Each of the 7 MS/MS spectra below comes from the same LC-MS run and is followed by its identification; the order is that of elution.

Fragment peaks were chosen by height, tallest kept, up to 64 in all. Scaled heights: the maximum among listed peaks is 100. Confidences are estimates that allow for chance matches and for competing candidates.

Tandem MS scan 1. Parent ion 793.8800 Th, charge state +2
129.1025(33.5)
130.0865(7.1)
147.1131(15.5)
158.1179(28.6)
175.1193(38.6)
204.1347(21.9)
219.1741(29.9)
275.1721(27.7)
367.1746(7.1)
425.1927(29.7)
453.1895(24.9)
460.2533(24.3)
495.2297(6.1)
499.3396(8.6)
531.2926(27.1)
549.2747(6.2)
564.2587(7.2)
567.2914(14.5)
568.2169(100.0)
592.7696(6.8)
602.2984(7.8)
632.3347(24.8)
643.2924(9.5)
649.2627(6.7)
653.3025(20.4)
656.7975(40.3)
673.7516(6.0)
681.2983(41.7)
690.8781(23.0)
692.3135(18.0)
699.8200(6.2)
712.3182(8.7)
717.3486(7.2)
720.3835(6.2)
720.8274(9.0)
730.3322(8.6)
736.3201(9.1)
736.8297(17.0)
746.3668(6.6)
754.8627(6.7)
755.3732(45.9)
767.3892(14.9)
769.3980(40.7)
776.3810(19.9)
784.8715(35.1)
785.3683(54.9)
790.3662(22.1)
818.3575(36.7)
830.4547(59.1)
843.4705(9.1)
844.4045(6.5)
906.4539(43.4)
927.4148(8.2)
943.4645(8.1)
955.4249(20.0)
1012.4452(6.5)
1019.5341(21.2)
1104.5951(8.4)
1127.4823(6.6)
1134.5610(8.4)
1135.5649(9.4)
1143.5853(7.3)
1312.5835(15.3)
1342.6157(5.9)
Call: [Gln->pyro-Glu]-QFGHDIHHTAGQAGK
Match confidence: probable
Alternatives: n/a
Assignments:
129.10: y1-H2O
130.09: y1-NH3
147.11: y1
204.13: y2
275.17: y3
367.17: int. HTAG
425.19: a4
453.19: b4
460.25: y5
531.29: y6
564.26: b10²⁺
568.22: b5
592.77: b11²⁺
632.33: y7
653.30: a6
656.80: b12²⁺
681.30: b6
692.31: b13²⁺
712.32: b14-NH3²⁺
720.83: b14²⁺
769.40: y8
784.87: parent-H2O²⁺
785.37: parent-NH3²⁺
790.37: a7
818.36: b7
906.45: y9
955.42: b8
1019.53: y10
1134.56: y11
1135.56: y11 13C
1312.58: b12

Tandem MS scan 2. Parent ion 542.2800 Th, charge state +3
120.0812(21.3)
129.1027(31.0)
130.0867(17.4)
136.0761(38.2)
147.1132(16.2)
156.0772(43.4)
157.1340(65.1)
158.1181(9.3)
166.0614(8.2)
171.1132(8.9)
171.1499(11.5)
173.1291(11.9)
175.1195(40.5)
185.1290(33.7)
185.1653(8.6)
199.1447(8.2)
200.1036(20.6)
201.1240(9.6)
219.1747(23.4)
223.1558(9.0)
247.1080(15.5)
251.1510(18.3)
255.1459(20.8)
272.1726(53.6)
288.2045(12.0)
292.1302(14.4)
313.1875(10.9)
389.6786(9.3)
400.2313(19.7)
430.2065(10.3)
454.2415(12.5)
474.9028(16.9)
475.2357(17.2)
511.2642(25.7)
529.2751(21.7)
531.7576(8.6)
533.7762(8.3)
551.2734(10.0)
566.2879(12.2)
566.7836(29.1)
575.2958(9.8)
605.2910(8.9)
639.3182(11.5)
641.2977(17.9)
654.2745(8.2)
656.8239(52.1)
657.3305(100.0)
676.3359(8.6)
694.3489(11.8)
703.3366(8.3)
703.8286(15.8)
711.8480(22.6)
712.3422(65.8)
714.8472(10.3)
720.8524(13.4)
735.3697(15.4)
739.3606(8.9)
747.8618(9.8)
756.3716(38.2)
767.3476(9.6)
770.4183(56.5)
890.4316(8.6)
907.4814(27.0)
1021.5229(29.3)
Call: LAQYQNHLQEQPR
Match confidence: secure
Alternatives: n/a
Assignments:
136.08: Imm-Y
157.13: a2
175.12: y1
185.13: b2
200.10: int. AQ
223.16: int. HL-CO
251.15: int. HL
255.15: y2-NH3
272.17: y2
292.13: int. QY
313.19: b3
400.23: y3
454.24: y7²⁺
511.26: y8²⁺
529.28: y4
566.29: y9-H2O²⁺
566.78: y9-NH3²⁺
575.30: y9²⁺
639.32: y5-H2O
656.82: y10²⁺
657.33: y5
711.85: y11-H2O²⁺
712.34: y11-NH3²⁺
720.85: y11²⁺
747.86: y12-NH3²⁺
756.37: y12²⁺
770.42: y6
907.48: y7
1021.52: y8

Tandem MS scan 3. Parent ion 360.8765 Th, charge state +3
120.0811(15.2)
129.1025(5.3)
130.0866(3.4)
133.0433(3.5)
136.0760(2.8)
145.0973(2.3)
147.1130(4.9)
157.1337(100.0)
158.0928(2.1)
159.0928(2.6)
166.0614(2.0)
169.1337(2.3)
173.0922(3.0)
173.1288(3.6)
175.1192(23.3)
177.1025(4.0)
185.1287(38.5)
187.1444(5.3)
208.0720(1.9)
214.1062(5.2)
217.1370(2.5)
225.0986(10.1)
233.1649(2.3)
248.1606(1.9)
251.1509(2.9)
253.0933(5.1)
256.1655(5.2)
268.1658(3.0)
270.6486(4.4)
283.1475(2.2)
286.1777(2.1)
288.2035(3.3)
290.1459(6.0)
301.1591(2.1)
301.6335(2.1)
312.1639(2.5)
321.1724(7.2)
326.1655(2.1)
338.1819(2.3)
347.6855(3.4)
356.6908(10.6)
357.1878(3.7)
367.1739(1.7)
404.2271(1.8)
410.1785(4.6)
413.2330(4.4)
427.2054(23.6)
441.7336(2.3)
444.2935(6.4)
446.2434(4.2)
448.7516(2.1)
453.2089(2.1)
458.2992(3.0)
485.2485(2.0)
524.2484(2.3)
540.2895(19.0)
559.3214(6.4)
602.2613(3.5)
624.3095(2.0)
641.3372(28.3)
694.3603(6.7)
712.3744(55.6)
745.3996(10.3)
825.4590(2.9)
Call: AIALATLHDR
Match confidence: secure
Alternatives: n/a
Assignments:
145.10: int. AT-CO
157.13: a2
158.09: y1-NH3
173.09: int. AT
175.12: y1
185.13: b2
214.11: y3²⁺
225.10: int. HD-CO
251.15: int. LH
253.09: int. HD
256.17: b3
268.17: int. LAT-H2O
270.65: y4²⁺
286.18: int. LAT
290.15: y2
312.16: y5-H2O²⁺
321.17: y5²⁺
347.69: y6-H2O²⁺
356.69: y6²⁺
404.23: y7-H2O²⁺
410.18: y3-NH3
413.23: y7²⁺
427.21: y3
448.75: y8²⁺
540.29: y4
624.31: y5-NH3
641.34: y5
694.36: y6-H2O
712.37: y6
825.46: y7

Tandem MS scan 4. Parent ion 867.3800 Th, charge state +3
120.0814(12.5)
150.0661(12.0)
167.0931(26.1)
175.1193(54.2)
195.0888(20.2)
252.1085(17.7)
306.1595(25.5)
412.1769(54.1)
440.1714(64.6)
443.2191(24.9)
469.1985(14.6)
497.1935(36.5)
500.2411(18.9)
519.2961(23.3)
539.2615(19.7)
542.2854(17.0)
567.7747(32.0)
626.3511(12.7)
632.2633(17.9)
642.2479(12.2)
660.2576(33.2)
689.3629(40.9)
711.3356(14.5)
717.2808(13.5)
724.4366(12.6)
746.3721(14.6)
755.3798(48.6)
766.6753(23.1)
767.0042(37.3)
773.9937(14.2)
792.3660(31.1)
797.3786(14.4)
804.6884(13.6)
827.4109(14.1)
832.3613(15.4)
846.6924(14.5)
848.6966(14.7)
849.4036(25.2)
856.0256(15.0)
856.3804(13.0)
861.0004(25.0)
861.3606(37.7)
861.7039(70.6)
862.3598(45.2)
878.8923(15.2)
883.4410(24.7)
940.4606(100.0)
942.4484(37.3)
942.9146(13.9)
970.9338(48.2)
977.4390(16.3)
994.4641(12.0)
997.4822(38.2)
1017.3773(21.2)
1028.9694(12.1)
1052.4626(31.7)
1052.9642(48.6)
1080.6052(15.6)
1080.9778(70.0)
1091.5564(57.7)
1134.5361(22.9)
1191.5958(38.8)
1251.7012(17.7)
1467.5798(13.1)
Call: GMGGHGYGGAGDASSGFHGGHFVHMRG
Match confidence: probable
Alternatives: n/a
Assignments:
120.08: Imm-F
167.09: int. GH-CO
195.09: int. GH
252.11: int. GGH
412.18: a5
440.17: b5
469.20: a6
497.19: b6
500.24: y4
567.77: y10²⁺
632.26: a7
642.25: b7-H2O
660.26: b7
717.28: b8
746.37: y6
792.37: y15²⁺
804.69: y25³⁺
861.70: parent-NH3³⁺
883.44: y7
940.46: y8
970.93: y20²⁺
997.48: y9
1017.38: b12
1052.46: y21²⁺
1052.96: y21²⁺ 13C
1080.98: y22²⁺
1134.54: y10

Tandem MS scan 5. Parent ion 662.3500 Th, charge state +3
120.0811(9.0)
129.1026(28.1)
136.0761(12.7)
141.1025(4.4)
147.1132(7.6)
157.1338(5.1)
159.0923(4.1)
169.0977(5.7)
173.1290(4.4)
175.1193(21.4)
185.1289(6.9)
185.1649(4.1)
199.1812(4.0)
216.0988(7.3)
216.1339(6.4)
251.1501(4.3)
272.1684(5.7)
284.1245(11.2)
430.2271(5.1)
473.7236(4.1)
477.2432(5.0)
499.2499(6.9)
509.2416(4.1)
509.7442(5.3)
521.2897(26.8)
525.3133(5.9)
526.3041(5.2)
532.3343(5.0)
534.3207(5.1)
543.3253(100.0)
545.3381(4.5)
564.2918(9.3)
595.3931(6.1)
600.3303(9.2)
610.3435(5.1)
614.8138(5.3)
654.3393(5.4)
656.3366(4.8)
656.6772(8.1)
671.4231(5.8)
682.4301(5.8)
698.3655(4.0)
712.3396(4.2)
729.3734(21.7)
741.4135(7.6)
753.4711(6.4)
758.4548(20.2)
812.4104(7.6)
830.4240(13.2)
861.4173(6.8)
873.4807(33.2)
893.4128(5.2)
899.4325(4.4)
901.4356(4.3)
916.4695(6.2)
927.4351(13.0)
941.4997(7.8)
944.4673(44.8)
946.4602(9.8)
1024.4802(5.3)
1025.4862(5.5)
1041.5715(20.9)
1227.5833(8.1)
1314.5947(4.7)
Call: [Carbamyl]-RVMLGETNPADSKPGTIR
Match confidence: probable
Alternatives: n/a
Assignments:
141.10: int. PA-CO
169.10: int. PA
175.12: y1
216.10: int. TN
216.13: int. SK
272.17: y5²⁺
284.12: int. PAD
430.23: b3
499.25: int. PADSK
521.29: y10²⁺
525.31: y5-H2O
526.30: y5-NH3
543.33: y5
600.33: b5
656.68: parent-NH3³⁺
671.42: y6
729.37: b6
758.45: y7
812.41: b7-H2O
830.42: b7
873.48: y8
916.47: a8
927.44: b8-NH3
944.47: b8
1041.57: y10
1227.58: b11

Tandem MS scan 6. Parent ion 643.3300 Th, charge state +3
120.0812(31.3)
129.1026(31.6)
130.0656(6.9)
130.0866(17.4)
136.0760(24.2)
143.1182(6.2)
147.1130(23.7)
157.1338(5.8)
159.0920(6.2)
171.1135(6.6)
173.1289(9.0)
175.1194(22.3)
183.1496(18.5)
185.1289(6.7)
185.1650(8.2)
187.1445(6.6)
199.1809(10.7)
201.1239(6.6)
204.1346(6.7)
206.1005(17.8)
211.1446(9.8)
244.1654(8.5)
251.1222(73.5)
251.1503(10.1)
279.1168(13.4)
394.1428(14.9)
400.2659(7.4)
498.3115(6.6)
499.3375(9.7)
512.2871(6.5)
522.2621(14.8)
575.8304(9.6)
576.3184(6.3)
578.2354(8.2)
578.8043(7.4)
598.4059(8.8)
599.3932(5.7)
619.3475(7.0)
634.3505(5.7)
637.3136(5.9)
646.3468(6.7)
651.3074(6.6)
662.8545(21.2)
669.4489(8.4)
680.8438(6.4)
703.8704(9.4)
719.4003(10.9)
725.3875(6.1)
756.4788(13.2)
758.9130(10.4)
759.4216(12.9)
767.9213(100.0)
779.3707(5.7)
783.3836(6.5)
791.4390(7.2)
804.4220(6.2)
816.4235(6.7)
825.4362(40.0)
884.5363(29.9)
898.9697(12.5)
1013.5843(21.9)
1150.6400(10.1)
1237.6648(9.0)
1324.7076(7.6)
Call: MFDPLSSHEGASAVVRPK
Match confidence: secure
Alternatives: n/a
Assignments:
120.08: Imm-F
129.10: y1-H2O
130.09: y1-NH3
143.12: int. AV-CO
147.11: y1
171.11: int. AV
173.13: int. LS-CO
183.15: int. PL-CO
201.12: int. LS
211.14: int. PL
244.17: y2
251.12: a2
279.12: b2
394.14: b3
400.27: y3
499.34: y4
512.29: y15³⁺
575.83: y11²⁺
598.41: y5
619.35: y12²⁺
637.31: parent-H2O³⁺
651.31: int. PLSSHE
662.85: y13²⁺
669.45: y6
719.40: y14²⁺
756.48: y7
758.91: y15-H2O²⁺
759.42: y15-NH3²⁺
767.92: y15²⁺
816.42: y16-H2O²⁺
825.44: y16²⁺
884.54: y9
898.97: y17²⁺
1013.58: y10
1150.64: y11
1237.66: y12
1324.71: y13

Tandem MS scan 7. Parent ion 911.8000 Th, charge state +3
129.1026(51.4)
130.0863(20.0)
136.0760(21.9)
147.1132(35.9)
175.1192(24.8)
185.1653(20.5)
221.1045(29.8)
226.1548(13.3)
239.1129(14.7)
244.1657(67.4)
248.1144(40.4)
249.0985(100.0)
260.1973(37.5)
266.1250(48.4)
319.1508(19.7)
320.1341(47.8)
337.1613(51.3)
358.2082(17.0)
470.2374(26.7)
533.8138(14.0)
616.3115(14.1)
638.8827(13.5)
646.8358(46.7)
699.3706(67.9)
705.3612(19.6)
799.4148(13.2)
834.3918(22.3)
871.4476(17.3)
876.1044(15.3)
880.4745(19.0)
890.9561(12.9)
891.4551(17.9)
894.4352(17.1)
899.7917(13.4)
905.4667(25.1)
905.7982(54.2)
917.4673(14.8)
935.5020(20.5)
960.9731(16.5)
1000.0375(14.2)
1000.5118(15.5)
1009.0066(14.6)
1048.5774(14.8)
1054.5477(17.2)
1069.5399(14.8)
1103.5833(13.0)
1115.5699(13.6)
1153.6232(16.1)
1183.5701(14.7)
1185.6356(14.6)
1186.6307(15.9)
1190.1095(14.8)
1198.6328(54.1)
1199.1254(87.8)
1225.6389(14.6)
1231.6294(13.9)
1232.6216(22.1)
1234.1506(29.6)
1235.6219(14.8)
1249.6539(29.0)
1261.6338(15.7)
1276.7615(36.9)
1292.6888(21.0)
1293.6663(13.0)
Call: QHAPANDYLVTSHIHLHVPEGATPK isolated at M+1
Match confidence: probable
Alternatives: n/a
Assignments:
129.10: y1-H2O
130.09: y1-NH3
136.08: Imm-Y
147.11: y1
226.15: y2-H2O
244.17: y2
248.11: b2-H2O
249.10: b2-NH3
266.13: b2
319.15: b3-H2O
320.13: b3-NH3
337.16: b3
699.37: y7
799.41: y22³⁺
834.39: b15-NH3²⁺
890.96: b16-NH3²⁺
891.46: b16-NH3²⁺ 13C
905.47: parent-H2O³⁺
905.80: parent-NH3³⁺
917.47: y9-H2O
935.50: y9
1000.04: y18²⁺
1009.01: b18-NH3²⁺
1048.58: y10
1185.64: y11
1186.63: y11 13C
1190.11: y22-NH3²⁺
1198.63: y22²⁺
1199.13: y22²⁺ 13C
1225.64: y23-NH3²⁺
1234.15: y23²⁺
1293.67: b24²⁺

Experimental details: The specimen is from Homo sapiens. Fragmented by HCD.